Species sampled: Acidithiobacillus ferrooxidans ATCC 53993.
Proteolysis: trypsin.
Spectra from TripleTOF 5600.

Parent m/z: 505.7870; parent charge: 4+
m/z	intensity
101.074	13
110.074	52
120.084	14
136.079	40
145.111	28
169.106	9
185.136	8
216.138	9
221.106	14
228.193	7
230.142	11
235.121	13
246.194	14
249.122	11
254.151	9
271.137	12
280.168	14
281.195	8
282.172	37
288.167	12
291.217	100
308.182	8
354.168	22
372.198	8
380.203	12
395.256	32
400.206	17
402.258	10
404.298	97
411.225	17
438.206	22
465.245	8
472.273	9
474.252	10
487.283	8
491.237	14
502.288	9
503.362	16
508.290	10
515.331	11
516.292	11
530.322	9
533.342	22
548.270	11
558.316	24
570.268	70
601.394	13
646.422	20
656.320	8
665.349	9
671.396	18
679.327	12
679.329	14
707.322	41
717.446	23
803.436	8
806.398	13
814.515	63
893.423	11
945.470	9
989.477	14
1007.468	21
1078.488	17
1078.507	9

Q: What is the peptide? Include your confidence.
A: [iTRAQ4plex]-HLYLQAAQHPALELK[iTRAQ4plex] (0.99)

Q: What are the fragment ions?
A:
291.217 → y1
404.298 → y2
533.342 → y3
646.422 → y4
814.515 → y6
282.172 → b1
395.256 → b2
558.316 → b3
671.396 → b4
515.331 → y3-H2O
530.322 → a3
411.225 → int PALE
110.074 → immonium H

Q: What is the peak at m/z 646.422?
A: Ion: y4. m/z: 646.422. Corresponds to the last 4 residues (LELK), charge 1+.

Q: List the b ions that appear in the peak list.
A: b1, b2, b3 and b4.